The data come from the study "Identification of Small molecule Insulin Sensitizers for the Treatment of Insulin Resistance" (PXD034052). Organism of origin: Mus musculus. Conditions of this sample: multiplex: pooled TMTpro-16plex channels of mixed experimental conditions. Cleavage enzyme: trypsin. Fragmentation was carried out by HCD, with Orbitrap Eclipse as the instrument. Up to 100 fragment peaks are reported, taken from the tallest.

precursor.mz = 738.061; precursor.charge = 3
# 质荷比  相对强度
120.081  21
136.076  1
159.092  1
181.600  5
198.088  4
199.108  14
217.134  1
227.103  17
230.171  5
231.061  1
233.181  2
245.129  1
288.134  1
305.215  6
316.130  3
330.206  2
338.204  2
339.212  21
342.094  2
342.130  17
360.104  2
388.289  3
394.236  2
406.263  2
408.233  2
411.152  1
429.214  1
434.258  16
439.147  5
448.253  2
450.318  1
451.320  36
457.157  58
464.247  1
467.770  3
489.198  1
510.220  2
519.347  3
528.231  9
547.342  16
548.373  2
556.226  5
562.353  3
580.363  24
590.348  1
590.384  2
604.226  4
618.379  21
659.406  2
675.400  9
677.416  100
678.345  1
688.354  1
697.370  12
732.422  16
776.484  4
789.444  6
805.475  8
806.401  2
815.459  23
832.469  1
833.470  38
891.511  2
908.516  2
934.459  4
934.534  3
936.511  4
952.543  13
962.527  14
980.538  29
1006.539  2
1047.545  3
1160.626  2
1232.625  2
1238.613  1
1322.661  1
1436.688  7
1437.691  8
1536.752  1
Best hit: [TMTpro]-ELAGGTFPEDDVPEK[TMTpro], 0.99
Modified residues: a TMTpro tag on the N-terminus and a TMTpro tag on K15 | Molecular formula: C86[13C]14H156N18[15N]4O33 | Intensity explained: 84% | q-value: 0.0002
Interpreted peaks: 120.081 is F immonium | 199.108 is int(PE-CO) | 217.134 is int(FP-CO) | 227.103 is int(PE) | 231.061 is int(DD) | 245.129 is int(FP) | 305.215 is cleaved tag | 330.206 is y3-H2O++ | 339.212 is y3++ | 342.094 is int(EDD-H2O) | 342.130 is int(PED) | 360.104 is int(EDD) | 406.263 is a1 | 434.258 is b1 | 451.320 is y1 | 457.157 is int(PEDD) | 489.198 is int(FPED) | 519.347 is a2 | 547.342 is b2 | 556.226 is int(PEDDV) | 562.353 is y2-H2O | 580.363 is y2 | 590.384 is a3 | 618.379 is b3 | 659.406 is y3-H2O | 675.400 is b4 | 677.416 is y3 | 732.422 is b5 | 776.484 is y4 | 805.475 is a6 | 815.459 is b6-H2O | 833.470 is b6 | 891.511 is y5 | 952.543 is a7 | 962.527 is b7-H2O | 980.538 is b7 | 1006.539 is y6 | 1232.625 is y8 | 1436.688 is b11 | 1437.691 is b11 iso1